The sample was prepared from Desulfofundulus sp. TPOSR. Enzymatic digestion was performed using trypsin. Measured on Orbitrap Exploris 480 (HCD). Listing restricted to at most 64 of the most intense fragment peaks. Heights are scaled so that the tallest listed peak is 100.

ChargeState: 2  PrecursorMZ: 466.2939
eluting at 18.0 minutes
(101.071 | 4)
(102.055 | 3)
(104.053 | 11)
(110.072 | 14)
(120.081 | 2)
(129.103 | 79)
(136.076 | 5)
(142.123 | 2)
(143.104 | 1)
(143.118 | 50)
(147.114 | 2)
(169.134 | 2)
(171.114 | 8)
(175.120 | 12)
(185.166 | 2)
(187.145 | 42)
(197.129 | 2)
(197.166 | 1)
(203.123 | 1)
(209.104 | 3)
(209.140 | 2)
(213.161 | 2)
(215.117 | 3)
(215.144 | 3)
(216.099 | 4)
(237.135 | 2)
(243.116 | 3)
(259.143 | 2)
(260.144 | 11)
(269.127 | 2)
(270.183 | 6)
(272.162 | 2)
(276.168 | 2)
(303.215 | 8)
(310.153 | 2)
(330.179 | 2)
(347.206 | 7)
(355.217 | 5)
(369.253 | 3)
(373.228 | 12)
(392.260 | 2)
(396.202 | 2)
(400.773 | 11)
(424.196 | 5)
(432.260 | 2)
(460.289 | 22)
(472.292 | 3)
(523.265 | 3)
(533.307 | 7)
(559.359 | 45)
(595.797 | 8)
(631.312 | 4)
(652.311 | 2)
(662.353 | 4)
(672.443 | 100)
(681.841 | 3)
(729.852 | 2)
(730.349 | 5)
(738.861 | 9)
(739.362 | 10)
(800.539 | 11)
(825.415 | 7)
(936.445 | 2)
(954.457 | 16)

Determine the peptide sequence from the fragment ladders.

In neutral form, the 2+ precursor at m/z 466.2939 has a mass of 930.573 Da.

y series, reading in from the C-terminus, initial value water plus a proton (19.018):
y1 175.120: +156.102 = R
y2 276.168: +101.048 = T
y3 347.206: +71.038 = A
y4 460.289: +113.083 = L/I
y5 559.359: +99.070 = V
y6 672.443: +113.084 = L/I
y7 800.539: +128.096 = K
Gap from the last y ion to MH+: 131.04 = M

b ladder, starting at 1.007 for a proton, read from the N-terminus:
b2 260.144: +259.137 = a gap, perhaps K + M
b3 373.228: +113.084 = L/I
b4 472.292: +99.064 = V

Calculated mass 930.568 Da; matched peptide MKLVLATR. Caveat: nothing in these steps tells L from I.

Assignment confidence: 99%
Identified fragments: y1 at 175.12, y2 at 276.17, y3 at 347.21, y4 at 460.29, y5 at 559.36, y6 at 672.44, y7 at 800.54, y7^2+ at 400.77, b2 at 260.14, b3 at 373.23, b4 at 472.29, y2-NH3 at 259.14, y3-NH3 at 330.18, y7-NH3^2+ at 392.26, b2-NH3 at 243.12, b3-H2O at 355.22, internal-LV-CO at 185.17, internal-LV at 213.16, imm. M at 104.05
Likely co-fragmented peptide: GITINTAHVEYETEKR [z=4] - b2 at 171.11, b3 at 272.16, y2 at 303.22, y3 at 432.26, y4 at 533.31, y5 at 662.35, y6 at 825.42, y7 at 954.46